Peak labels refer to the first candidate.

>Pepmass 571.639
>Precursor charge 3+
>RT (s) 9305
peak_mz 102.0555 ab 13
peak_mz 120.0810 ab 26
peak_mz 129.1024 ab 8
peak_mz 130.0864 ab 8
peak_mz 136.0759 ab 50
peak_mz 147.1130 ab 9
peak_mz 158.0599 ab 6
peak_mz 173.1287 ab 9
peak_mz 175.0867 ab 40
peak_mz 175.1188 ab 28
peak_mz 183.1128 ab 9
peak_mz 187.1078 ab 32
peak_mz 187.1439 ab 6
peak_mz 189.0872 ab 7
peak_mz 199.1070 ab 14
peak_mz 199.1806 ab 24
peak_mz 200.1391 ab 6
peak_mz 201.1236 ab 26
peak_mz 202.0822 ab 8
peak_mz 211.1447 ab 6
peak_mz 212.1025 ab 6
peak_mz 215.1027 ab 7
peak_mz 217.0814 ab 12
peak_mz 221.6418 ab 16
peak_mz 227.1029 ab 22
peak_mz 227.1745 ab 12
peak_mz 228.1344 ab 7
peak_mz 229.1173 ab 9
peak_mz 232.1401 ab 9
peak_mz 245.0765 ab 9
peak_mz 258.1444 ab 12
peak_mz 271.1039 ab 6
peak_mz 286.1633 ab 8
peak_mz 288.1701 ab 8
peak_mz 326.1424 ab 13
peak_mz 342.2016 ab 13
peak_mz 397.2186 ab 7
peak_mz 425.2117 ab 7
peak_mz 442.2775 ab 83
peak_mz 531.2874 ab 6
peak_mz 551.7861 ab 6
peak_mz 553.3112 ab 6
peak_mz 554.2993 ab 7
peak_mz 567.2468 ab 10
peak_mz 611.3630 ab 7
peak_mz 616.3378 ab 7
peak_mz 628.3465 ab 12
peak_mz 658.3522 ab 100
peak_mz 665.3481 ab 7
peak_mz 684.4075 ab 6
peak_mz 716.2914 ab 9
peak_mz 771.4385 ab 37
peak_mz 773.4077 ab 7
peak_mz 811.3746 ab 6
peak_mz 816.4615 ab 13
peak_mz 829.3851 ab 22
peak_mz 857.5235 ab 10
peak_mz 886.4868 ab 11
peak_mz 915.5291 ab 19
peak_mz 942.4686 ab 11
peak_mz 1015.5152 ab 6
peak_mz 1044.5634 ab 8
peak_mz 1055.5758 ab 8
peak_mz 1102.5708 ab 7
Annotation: y1 +R at 175.1188; y2 +G at 232.1401; y4 +PL at 442.2775; y4++ at 221.6418; y5++ +E at 286.1633; y6 +S at 658.3522; y7 +L at 771.4385; b2 +IL at 227.1745; b3 +D at 342.2016; b9 at 829.3851; b10 +L at 942.4686; y5-H2O at 553.3112; y5-NH3 at 554.2993; b9-H2O at 811.3746; a2 at 199.1806; internal-LS-CO at 173.1287; internal-LS-H2O at 183.1128; internal-DV-CO at 187.1078; internal-SE-CO at 189.0872; internal-EP-CO at 199.1070; internal-LS at 201.1236; internal-PL at 211.1447; internal-DV at 215.1027; internal-SE at 217.0814; internal-EP at 227.1029; internal-GGL at 228.1344; internal-LD at 229.1173; E immonium at 102.0555
Candidates:
- ILDVGC(+57.02)GGGLLSEPLGR	0.99
Bond coverage: 9 of 16 | Precursor neutral mass: 1711.895 Da | Stretches of unproven order: V4-G9, P14-L15

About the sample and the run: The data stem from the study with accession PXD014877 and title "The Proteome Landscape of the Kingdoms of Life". Protease used: trypsin. Instrument used: Q Exactive. Fragmentation used: HCD.